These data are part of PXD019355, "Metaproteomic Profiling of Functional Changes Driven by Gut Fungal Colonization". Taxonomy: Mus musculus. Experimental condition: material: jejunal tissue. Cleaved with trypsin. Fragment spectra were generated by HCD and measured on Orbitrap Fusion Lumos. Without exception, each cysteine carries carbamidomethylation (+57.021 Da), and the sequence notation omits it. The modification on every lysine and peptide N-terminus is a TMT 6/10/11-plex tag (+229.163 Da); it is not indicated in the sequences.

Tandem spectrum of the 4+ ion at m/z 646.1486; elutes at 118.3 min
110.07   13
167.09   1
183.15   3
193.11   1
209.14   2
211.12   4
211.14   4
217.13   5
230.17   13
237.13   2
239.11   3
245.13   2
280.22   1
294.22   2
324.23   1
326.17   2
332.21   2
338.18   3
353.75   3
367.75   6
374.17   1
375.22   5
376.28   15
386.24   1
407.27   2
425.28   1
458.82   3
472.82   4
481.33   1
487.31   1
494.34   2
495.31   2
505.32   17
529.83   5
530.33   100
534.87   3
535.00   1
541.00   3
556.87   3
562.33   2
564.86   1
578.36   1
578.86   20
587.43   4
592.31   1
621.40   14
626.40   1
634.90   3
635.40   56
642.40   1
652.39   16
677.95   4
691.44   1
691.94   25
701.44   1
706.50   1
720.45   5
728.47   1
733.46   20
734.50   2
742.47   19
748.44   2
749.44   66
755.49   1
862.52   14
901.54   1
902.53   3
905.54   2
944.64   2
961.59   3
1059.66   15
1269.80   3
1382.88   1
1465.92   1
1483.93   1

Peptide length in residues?
It contains 16 residues.

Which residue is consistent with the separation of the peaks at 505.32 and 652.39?
The distance between the peaks is 147.07, which fits the residue mass of phenylalanine (F), 147.07.

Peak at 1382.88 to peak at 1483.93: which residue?
For a gap of 101.05, the match is threonine (T), with residue mass 101.05.

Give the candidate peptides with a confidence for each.
KFPLDPLITHVLPFEK, 0.99

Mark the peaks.
H immonium: 110.07
int. PL-CO: 183.15
int. HV-CO: 209.14
int. TH-CO: 211.12
int. PL: 211.14
int. FP-CO: 217.13
whole tag: 230.17
int. HV: 237.13
int. TH: 239.11
int. FP: 245.13
b1 2+: 294.22
int. PLI: 324.23
int. PLD: 326.17
int. THV: 338.18
b2 2+: 367.75
int. PFE: 374.17
y4 2+: 375.22
y1: 376.28
int. PLIT: 425.28
b4 2+: 472.82
y2-H2O: 487.31
y2: 505.32
b5 2+: 530.33
b10 3+: 541.00
int. PLITH: 562.33
b6 2+: 578.86
b1: 587.43
b7-H2O 2+: 626.40
b7 2+: 635.40
y3: 652.39
b8 2+: 691.94
a2: 706.50
b9-H2O 2+: 733.46
b2: 734.50
b9 2+: 742.47
y4: 749.44
y5: 862.52
b4: 944.64
y6: 961.59
b5: 1059.66
b7: 1269.80
b8: 1382.88
b9-H2O: 1465.92
b9: 1483.93

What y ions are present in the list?
y1, y2, y3, y4, y5 and y6.

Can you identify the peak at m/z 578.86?
The ion b6 2+ accounts for m/z 578.86: the first 6 residues (KFPLDP), charge 2+.

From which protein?
Alcohol dehydrogenase 1 (Adh1, P00329), residues 340 to 355.